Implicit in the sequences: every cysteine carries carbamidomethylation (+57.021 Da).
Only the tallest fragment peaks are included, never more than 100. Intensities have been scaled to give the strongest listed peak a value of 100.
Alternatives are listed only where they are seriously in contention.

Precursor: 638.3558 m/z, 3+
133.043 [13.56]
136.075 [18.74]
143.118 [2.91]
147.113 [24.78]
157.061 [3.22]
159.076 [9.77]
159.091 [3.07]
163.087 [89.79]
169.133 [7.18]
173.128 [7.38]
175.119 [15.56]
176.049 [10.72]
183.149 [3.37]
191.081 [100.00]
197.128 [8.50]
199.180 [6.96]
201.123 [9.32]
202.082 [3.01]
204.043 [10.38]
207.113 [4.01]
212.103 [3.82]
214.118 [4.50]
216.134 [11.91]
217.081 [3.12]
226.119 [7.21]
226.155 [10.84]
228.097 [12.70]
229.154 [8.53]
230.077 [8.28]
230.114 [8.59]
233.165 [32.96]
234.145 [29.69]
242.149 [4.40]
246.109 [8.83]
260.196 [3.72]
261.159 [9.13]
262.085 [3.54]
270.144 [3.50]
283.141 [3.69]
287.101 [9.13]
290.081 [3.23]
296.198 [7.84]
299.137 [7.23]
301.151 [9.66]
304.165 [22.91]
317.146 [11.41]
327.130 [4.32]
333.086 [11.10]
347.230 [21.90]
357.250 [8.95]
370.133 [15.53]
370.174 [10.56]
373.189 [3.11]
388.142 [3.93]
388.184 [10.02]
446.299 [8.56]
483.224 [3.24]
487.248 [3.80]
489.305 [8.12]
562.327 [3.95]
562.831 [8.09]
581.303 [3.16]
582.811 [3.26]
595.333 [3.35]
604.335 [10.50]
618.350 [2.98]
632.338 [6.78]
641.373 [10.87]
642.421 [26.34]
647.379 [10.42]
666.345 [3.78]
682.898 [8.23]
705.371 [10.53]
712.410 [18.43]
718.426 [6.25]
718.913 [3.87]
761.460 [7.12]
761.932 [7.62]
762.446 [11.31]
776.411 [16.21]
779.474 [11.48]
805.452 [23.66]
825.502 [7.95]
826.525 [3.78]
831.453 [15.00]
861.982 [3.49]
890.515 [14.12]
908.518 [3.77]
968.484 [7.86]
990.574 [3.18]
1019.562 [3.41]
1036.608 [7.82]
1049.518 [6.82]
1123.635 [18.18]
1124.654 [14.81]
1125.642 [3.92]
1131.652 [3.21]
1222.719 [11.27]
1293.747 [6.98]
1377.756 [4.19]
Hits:
1. (+43.01)-FLSSAAAVSKEHPVVISK (99%)
Chemical formula: C86H141N23O26; Theoretical neutral mass: 1912.0418 Da; Precursor error: +2.0 ppm; Explained intensity: 58%; Species: Homo sapiens; Residues the ladder does not order: P13-V14
Identified fragments: y1 (147.113); y2 (234.145); y3 (347.230); y4 (446.299); y6 (642.421); y7 (779.474); y8 (908.518); y9 (1036.608); y10 (1123.635); y10^2 (562.327); y11 (1222.719); y12 (1293.747); y12^2 (647.379); y13^2 (682.898); y14^2 (718.426); y15^2 (761.932); y16^2 (805.452); y17^2 (861.982); b1 (191.081); b2 (304.165); y2-H2O (216.134); y7-H2O (761.460); y7-NH3 (762.446); y8-H2O (890.515); b3-H2O (373.189); b16-H2O^2 (831.453); a1 (163.087); internal SA (159.076); internal PV-CO (169.133); internal LS-CO (173.128); internal PV (197.128); internal LS (201.123); internal SAA-H2O (212.103); internal AAA (214.118); internal SSA-H2O (228.097); internal SAA (230.114); internal AAV (242.149); internal SSA (246.109); internal PVV (296.198); internal SAAA (301.151); internal SSAA (317.146)

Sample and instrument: Sample from Homo sapiens. Sample conditions: material: lung tissue; clinical group: lung squamous cell carcinoma tumor; method: label-free LC-MS/MS, Q Exactive, basic reversed-phase fractionation; fraction: bRPLC fraction 06. Proteolysis was carried out with trypsin. The peptide ions were fragmented by HCD.